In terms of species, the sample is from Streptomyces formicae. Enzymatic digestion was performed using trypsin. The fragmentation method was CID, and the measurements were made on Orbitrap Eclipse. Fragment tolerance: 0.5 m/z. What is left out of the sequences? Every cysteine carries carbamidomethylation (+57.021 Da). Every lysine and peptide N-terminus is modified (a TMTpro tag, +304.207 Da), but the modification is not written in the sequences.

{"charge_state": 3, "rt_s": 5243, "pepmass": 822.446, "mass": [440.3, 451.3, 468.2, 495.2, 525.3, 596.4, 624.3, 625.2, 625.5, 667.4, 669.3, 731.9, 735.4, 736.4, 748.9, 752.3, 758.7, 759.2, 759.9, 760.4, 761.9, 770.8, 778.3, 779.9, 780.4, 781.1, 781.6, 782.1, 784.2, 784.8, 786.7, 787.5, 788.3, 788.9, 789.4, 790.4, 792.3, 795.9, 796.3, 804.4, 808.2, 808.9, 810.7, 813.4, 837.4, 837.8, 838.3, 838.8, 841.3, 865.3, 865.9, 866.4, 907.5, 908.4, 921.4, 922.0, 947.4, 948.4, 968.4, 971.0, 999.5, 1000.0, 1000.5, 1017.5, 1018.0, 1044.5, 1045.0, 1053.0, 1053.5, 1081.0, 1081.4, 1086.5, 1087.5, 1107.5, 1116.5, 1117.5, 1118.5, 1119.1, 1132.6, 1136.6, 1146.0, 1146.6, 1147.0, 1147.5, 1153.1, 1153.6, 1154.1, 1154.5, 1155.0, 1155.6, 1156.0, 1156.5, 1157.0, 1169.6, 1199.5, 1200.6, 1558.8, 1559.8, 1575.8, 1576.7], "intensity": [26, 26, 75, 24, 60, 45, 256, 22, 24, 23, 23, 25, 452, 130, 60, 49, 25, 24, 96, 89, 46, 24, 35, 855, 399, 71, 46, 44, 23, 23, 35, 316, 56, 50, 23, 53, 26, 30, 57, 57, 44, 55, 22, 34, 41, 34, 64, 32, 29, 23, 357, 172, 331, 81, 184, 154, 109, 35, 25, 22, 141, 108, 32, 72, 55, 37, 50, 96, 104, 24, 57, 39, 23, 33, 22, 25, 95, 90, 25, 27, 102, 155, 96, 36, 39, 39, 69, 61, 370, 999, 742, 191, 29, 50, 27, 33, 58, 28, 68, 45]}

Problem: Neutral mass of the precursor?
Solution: 2464.316 Da, where the mass equals 3 times (m/z − 1.00728).

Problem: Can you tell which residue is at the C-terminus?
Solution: R, that is, arginine.

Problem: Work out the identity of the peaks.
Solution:
y6	735.4
y8	947.4
y14	1558.8
y14 2+	779.9
y15 2+	837.4
y17 2+	921.4
y18 2+	971.0
y19 2+	999.5
b1	468.2
b2	525.3
b3	624.3
b5	792.3
b6	907.5
b9	1136.6
b12 2+	759.9
b14 2+	865.9
b18 2+	1053.5
b19 2+	1146.6
b9-H2O	1118.5
a1	440.3
a3	596.4
b3 M+1	625.2
y6 M+1	736.4
b6 M+1	908.4
y8 M+1	948.4
y14 M+1	1559.8

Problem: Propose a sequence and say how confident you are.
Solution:
* YGVPADGATLIRPDGFVAWR (99%)

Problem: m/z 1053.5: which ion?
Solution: m/z 1053.5: b18 2+, the first 18 residues (YGVPADGATLIRPDGFVA), charge 2+.

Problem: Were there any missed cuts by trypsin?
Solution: It has none.